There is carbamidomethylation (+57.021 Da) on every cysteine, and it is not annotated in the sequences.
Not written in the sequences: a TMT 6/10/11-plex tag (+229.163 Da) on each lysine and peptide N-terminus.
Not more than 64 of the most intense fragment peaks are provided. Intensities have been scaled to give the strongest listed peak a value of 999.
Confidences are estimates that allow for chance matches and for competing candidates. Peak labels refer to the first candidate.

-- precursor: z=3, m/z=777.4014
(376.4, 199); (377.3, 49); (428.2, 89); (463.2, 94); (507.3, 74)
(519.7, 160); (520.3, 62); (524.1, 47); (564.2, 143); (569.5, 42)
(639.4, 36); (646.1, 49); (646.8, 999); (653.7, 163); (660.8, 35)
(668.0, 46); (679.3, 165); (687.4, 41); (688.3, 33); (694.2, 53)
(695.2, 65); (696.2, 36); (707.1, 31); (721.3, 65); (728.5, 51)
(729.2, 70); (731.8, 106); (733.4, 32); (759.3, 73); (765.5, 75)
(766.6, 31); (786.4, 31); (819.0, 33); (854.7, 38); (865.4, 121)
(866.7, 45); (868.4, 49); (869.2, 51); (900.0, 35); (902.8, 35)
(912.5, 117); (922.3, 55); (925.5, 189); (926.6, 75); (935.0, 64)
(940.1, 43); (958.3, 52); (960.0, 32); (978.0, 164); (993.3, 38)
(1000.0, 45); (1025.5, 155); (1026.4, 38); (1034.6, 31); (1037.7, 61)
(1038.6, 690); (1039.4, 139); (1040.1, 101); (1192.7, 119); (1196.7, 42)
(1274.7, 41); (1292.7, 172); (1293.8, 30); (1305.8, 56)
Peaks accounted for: y1 at 376.4, y3 at 564.2, y4 at 679.3, y5 at 865.4, y6 at 1025.5, y9 at 1292.7, y9++ at 646.8, y11++ at 731.8, b4 at 721.3, b5 at 868.4, b6 at 925.5, b6++ at 463.2, b7 at 1038.6, b9 at 1192.7, b10 at 1305.8, b10++ at 653.7, b11++ at 733.4, b14++ at 912.5, b15++ at 978.0, y1 isotope at 377.3, b6 isotope at 926.6, y6 isotope at 1026.4, b7 isotope at 1039.4, y9 isotope at 1293.8
Candidates:
  SAFWFGLPGLCWDGMK: 99%
PTMs: only the fixed ones
Formula: C105[13C]8H162N22[15N]2O25S2
Mass error: +1.3 ppm
Source protein: Autophagy-related protein 27 (PAPYR_4120, A0ABQ8UKJ7)
Precursor neutral mass: 2329.182 Da
Specificity: one end was not made by the enzyme
Order not fixed by the main ion series: S1-W4, P8-G9

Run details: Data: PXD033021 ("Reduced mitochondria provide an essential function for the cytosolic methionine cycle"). Sample: Paratrimastix pyriformis. Experimental condition: material: cells; tmt channels: differential centrifugation subcellular fractions (LOPIT). Proteolysis was carried out with trypsin. Peptides were fragmented with CID and the spectra were recorded on Orbitrap Fusion. Fragment tolerance: 0.5 m/z.